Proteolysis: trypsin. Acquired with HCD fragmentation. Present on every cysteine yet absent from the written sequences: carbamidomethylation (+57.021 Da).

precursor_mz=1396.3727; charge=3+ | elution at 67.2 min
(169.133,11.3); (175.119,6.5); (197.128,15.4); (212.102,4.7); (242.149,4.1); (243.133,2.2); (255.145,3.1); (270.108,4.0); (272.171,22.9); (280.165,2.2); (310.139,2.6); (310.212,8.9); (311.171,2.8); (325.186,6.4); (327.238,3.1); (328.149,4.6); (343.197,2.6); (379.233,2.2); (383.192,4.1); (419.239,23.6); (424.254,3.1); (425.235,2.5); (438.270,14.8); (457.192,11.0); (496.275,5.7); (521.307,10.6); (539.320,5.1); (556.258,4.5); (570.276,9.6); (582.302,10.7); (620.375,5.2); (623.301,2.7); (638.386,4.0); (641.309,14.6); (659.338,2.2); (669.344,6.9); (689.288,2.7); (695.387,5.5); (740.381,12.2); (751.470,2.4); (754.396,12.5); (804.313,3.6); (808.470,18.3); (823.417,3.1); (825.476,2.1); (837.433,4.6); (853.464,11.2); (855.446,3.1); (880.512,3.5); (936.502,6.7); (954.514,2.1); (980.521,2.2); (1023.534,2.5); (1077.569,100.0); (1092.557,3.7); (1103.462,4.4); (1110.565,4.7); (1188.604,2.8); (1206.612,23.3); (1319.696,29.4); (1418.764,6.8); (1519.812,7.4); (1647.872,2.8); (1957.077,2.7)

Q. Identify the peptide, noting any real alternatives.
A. VPTEELALTSSPNFSQDDLGEPVLQTVLEPGDLLYFPR
Probability: 0.99

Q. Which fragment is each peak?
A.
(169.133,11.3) [a2]; (175.119,6.5) [y1]; (197.128,15.4) [b2]; (212.102,4.7) [PN internal]; (242.149,4.1) [LQ internal]; (243.133,2.2) [EL internal]; (255.145,3.1) [y2-17]; (270.108,4.0) [PGD internal]; (272.171,22.9) [y2]; (280.165,2.2) [b3-18]; (310.139,2.6) [PTE-18 internal]; (310.212,8.9) [PVL internal]; (311.171,2.8) [?]; (325.186,6.4) [LQT-18 internal]; (327.238,3.1) [?]; (328.149,4.6) [PTE internal]; (343.197,2.6) [LQT internal]; (379.233,2.2) [?]; (383.192,4.1) [GEPV internal]; (419.239,23.6) [y3]; (424.254,3.1) [?]; (425.235,2.5) [?]; (438.270,14.8) [PVLQ internal]; (457.192,11.0) [PTEE internal]; (496.275,5.7) [PGDLL internal]; (521.307,10.6) [?]; (539.320,5.1) [PVLQT internal]; (556.258,4.5) [b5]; (570.276,9.6) [PTEEL internal]; (582.302,10.7) [y4]; (620.375,5.2) [?]; (623.301,2.7) [?]; (638.386,4.0) [PVLQTV internal]; (641.309,14.6) [PTEELA internal]; (659.338,2.2) [PGDLLY internal]; (669.344,6.9) [b6]; (689.288,2.7) [PNFSQD internal]; (695.387,5.5) [y5]; (740.381,12.2) [b7]; (751.470,2.4) [?]; (754.396,12.5) [?]; (804.313,3.6) [?]; (808.470,18.3) [y6]; (823.417,3.1) [?]; (825.476,2.1) [?]; (837.433,4.6) [?]; (853.464,11.2) [b8]; (855.446,3.1) [?]; (880.512,3.5) [?]; (936.502,6.7) [b9-18]; (954.514,2.1) [b9]; (980.521,2.2) [y8]; (1023.534,2.5) [b10-18]; (1077.569,100.0) [y9]; (1092.557,3.7) [?]; (1103.462,4.4) [?]; (1110.565,4.7) [b11-18]; (1188.604,2.8) [y10-18]; (1206.612,23.3) [y10]; (1319.696,29.4) [y11]; (1418.764,6.8) [y12]; (1519.812,7.4) [y13]; (1647.872,2.8) [y14]; (1957.077,2.7) [y17]

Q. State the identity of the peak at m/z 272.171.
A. m/z 272.171 is y2: the last 2 residues (PR), charge 1+.

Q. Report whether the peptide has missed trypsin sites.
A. There are none.